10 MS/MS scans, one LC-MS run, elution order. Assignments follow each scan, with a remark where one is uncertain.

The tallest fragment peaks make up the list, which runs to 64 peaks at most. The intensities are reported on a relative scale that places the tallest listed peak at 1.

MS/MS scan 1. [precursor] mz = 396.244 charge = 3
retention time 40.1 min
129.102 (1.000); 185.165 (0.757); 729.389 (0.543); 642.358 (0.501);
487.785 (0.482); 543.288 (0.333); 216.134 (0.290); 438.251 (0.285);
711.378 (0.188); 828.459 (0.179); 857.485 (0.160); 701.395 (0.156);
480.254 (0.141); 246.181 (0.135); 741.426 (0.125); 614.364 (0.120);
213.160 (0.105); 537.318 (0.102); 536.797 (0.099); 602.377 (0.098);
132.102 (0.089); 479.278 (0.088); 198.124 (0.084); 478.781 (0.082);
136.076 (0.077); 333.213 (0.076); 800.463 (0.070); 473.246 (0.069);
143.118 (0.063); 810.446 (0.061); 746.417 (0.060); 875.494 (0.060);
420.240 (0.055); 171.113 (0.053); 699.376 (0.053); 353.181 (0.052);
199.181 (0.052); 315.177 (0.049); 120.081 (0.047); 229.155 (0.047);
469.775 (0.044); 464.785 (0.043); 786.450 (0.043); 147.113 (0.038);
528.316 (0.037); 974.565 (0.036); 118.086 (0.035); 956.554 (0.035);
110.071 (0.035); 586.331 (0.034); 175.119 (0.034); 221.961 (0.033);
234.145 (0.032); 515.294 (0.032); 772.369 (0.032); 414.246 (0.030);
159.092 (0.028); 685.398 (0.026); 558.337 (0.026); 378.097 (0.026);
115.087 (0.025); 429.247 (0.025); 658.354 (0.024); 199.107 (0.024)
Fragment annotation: 118.09 is y1, 246.18 is y2, 333.21 is y3, 974.57 is y9, 487.79 is y9(2+), 537.32 is y10(2+), 213.16 is b2, 229.16 is y2-17, 956.55 is y9-18, 478.78 is y9-18(2+), 528.32 is y10-18(2+), 185.17 is a2, 315.18 is int ASR, 414.25 is int VASR, 479.28 is y9-18(2+) 13C
Peptide: LVASRVEVSKV
P(correct): 0.95
Not ruled out: none found
Calculated mass: 1185.7081 Da
Protein's organism: Homo sapiens
Residues the ladder does not order: A3-V8

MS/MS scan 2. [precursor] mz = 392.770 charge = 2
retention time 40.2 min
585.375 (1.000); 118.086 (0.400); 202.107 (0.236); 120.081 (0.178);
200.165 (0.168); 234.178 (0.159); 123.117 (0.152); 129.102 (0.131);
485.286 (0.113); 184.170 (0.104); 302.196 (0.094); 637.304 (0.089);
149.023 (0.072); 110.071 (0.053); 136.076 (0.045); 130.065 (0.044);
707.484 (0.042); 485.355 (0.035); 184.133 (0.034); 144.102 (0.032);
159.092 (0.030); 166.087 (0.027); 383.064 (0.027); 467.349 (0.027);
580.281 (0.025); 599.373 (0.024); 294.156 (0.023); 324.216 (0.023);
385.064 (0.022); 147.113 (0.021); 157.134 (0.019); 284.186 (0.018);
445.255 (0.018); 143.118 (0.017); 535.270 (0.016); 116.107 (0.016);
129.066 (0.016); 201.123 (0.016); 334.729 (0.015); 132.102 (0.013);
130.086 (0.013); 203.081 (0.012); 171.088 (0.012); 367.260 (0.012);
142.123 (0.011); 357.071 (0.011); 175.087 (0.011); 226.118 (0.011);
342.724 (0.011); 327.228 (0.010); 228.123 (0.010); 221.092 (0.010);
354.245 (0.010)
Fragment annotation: nothing assigned
Peptide: no reliable match

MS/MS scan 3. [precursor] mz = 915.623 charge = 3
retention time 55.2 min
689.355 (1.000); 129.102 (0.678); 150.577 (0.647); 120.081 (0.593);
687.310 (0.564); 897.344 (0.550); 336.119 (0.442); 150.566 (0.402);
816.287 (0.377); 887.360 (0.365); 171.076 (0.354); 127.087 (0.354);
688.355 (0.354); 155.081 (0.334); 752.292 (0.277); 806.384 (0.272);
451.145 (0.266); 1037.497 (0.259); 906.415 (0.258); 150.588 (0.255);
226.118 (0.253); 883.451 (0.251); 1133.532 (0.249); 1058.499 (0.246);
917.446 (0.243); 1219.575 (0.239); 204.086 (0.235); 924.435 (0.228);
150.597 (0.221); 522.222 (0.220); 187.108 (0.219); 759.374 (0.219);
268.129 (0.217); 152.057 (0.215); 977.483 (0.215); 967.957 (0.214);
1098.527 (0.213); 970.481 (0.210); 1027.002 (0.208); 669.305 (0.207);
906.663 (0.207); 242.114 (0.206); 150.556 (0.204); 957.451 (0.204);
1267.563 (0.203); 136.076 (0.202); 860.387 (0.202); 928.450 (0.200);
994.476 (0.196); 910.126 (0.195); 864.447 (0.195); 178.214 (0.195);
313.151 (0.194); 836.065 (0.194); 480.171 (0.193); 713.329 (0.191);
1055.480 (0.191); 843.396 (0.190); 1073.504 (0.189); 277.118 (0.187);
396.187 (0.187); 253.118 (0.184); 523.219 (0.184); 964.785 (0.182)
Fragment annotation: nothing assigned
Peptide: not identified

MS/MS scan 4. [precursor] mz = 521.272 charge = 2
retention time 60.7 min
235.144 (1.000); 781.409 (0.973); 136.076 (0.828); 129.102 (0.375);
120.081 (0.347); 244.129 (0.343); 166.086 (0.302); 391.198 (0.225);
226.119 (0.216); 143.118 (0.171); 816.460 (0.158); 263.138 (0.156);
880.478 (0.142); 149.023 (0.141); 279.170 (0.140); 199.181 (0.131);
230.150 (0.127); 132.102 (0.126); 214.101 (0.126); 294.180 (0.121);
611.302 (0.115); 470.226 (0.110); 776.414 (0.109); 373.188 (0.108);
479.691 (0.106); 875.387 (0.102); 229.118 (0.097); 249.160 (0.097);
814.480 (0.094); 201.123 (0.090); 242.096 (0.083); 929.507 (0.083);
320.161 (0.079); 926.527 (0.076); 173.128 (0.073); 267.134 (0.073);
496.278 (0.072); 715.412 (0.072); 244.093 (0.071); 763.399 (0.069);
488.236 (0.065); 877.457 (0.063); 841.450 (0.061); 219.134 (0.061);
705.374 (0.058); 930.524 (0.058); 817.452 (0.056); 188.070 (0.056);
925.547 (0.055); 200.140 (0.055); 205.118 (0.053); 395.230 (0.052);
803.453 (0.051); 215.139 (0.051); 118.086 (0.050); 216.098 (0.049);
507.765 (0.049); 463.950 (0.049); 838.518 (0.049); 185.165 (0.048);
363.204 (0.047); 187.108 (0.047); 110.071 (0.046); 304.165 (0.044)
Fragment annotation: 166.09 is y1, 267.13 is y2, 230.15 is b2, 320.16 is y3-18, 120.08 is imm(F)
Peptide: KTNVFNATF
P(correct): 0.30
Not ruled out: none found

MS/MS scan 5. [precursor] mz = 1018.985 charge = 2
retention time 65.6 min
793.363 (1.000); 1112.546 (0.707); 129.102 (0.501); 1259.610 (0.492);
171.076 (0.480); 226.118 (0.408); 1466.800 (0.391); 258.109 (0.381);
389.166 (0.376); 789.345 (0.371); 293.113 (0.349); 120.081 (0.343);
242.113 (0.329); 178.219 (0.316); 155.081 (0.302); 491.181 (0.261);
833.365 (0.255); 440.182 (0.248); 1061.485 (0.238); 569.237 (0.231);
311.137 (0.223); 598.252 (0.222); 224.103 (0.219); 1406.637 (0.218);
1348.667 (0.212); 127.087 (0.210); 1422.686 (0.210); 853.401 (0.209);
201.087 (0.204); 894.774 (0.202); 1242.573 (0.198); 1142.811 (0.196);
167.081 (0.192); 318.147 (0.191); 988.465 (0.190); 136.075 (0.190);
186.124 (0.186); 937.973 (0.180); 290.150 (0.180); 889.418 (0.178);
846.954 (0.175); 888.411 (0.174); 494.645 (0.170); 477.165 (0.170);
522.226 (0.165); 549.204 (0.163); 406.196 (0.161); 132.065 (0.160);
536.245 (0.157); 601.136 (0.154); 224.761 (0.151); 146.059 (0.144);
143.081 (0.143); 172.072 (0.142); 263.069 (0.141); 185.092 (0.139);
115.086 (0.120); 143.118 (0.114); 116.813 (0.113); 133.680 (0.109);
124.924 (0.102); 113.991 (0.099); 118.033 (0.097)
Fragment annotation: nothing assigned
Peptide: no peptide assigned

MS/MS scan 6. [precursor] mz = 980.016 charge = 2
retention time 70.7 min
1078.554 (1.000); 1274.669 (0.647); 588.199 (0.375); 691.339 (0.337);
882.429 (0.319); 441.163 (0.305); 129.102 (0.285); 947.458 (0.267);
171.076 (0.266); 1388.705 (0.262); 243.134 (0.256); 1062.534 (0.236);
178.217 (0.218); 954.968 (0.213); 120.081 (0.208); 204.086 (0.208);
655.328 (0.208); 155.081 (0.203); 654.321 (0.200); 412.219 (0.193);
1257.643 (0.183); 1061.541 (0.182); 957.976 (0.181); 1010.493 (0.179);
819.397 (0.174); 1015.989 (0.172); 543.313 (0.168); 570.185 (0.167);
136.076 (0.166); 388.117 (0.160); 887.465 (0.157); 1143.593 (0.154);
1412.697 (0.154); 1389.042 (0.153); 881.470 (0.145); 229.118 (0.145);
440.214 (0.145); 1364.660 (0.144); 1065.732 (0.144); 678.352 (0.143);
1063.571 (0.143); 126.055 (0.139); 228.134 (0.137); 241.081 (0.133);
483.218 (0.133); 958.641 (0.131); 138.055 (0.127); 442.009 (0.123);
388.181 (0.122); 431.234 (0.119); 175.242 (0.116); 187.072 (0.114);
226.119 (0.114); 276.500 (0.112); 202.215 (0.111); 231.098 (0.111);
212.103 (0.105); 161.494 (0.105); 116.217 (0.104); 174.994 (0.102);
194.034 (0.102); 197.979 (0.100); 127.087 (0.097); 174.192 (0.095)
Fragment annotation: 654.32 is y5, 882.43 is y7, 1078.55 is y9, 1274.67 is y11, 1388.71 is y12, 243.13 is b2, 881.47 is b9, 1257.64 is y11-17, 440.21 is b5-18, 691.34 is int PVDLHE
Peptide: LEGTGINPVPVDLHEQQL
P(correct): 0.90
Not ruled out: none found
Calculated mass: 1958.0109 Da
Protein's organism: Homo sapiens
Residues the ladder does not order: L1-E2, G3-I6, P8-V9, P10-V11, D12-L13, H14-L18

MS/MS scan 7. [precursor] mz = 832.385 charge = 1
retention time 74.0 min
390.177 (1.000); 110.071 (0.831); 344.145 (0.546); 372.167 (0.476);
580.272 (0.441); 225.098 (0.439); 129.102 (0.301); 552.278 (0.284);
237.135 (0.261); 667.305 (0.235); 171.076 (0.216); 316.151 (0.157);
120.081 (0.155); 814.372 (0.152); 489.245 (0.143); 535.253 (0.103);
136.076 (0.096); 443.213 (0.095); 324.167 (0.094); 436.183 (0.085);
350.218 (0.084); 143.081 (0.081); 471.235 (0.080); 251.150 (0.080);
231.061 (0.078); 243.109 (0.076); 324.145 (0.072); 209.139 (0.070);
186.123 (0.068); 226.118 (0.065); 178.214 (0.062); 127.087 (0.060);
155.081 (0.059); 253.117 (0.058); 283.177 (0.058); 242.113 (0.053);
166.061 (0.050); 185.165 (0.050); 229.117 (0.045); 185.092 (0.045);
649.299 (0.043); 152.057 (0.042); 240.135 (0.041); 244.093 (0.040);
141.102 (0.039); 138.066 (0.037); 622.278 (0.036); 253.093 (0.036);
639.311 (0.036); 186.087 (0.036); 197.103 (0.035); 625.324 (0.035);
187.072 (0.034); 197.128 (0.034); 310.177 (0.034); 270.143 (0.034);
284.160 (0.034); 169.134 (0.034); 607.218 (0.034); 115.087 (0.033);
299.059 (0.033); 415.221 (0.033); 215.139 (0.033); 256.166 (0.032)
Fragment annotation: 253.12 is y2, 390.18 is y3, 489.25 is y4, 231.06 is b2, 344.15 is b3, 443.21 is b4, 580.27 is b5, 667.31 is b6, 372.17 is y3-18, 471.24 is y4-18, 649.30 is b6-18, 316.15 is a3, 415.22 is a4, 552.28 is a5, 639.31 is a6, 814.37 is parent-18, 197.10 is int HS-28, 209.14 is int VH-28, 225.10 is int HS, 229.12 is int DI, 237.14 is int VH, 324.17 is int VHS, 350.22 is int IVH, 110.07 is imm(H), 120.08 is imm(F)
Peptide: DDIVHSF
P(correct): 0.90
Not ruled out: none found
Calculated mass: 831.3763 Da
Residues the ladder does not order: none

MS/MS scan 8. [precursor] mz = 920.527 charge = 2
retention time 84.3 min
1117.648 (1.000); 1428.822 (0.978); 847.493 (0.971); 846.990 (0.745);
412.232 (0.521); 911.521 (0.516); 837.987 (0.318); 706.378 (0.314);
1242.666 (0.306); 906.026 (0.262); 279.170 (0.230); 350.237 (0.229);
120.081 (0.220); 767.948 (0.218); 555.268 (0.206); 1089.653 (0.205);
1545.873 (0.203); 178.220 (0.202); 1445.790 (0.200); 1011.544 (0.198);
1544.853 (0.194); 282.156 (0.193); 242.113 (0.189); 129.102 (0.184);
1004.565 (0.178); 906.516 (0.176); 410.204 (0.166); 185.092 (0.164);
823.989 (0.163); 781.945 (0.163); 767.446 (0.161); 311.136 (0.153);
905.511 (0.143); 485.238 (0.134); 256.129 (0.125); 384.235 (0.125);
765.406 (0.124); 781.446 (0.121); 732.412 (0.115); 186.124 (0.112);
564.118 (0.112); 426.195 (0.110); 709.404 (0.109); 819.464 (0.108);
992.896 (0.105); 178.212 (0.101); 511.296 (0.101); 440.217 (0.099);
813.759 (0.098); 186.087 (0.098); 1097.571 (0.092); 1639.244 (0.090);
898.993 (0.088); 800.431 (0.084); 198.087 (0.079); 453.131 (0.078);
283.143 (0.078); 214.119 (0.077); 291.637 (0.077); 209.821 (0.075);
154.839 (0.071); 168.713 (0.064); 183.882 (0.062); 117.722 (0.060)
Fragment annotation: 279.17 is y2, 706.38 is y7, 819.46 is y8, 1428.82 is y14, 185.09 is b2, 256.13 is b3, 412.23 is b4, 709.40 is b7, 511.30 is b10(2+), 781.45 is b16(2+), 837.99 is b17(2+), 1004.57 is b10-17, 1117.65 is b11-17, 1445.79 is b15-17, 1544.85 is b16-17, 384.24 is a4, 911.52 is parent-18(2+), 242.11 is int PGS, 120.08 is imm(F), 781.95 is b16(2+) 13C
Peptide: [Acetyl]-AAARPSLGRVLPGSSVLF
P(correct): 0.90
Not ruled out: none found
Calculated mass: 1839.0367 Da
Protein's organism: Homo sapiens
Residues the ladder does not order: A1-A2, P5-L7, G8-V10, P12-V16

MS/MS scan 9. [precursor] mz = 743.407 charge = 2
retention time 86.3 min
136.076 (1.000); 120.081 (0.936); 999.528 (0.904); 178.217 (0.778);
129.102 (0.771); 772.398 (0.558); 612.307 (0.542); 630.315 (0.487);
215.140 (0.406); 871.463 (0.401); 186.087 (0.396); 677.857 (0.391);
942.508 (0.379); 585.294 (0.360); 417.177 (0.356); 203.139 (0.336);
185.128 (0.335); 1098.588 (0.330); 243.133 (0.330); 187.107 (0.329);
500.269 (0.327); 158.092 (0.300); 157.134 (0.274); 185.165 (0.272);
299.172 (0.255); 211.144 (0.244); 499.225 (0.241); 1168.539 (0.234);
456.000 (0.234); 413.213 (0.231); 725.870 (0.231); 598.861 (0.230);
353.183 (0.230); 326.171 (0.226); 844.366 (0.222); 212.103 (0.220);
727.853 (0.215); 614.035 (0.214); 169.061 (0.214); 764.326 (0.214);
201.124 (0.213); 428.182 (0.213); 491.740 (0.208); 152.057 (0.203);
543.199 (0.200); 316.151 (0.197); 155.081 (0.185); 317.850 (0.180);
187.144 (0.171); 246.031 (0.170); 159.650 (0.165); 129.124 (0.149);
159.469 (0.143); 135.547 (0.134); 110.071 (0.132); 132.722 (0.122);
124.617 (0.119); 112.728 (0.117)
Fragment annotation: 203.14 is y2, 417.18 is b4, 772.40 is b7, 871.46 is b8, 942.51 is b9, 999.53 is b10, 500.27 is b10(2+), 1098.59 is b11, 677.86 is b14(2+), 185.13 is y2-18, 299.17 is y3-18, 155.08 is a2, 136.08 is imm(Y)
Peptide: [Gln->pyro-Glu]-QAAYQKVVAGVANAL
P(correct): 0.99
Not ruled out: none found
Calculated mass: 1484.7987 Da
Residues the ladder does not order: Q1-Y4, Q5-V7, A12-N13

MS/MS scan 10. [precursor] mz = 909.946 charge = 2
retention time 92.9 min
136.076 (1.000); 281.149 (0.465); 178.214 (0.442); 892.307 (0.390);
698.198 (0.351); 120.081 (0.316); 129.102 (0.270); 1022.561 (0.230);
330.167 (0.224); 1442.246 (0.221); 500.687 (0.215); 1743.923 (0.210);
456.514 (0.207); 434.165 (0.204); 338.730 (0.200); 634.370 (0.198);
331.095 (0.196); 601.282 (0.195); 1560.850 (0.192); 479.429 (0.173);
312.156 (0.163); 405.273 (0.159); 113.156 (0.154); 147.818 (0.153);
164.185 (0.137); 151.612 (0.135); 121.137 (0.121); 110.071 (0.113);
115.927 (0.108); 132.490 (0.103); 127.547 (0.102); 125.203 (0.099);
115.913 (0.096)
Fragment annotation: nothing assigned
Peptide: no reliable match

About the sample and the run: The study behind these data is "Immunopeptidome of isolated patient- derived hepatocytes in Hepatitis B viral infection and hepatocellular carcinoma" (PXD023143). The material is from Homo sapiens. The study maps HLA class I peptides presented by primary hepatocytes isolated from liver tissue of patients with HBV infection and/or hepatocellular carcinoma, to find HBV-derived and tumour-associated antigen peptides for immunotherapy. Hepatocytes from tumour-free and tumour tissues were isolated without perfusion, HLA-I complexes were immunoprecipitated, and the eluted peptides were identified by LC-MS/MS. Conditions of this sample: extract: HLA-I bound peptides (immunoprecipitation). Digestion: none; peptides measured without protease treatment. Instrument = Orbitrap Fusion Lumos; fragmentation = HCD.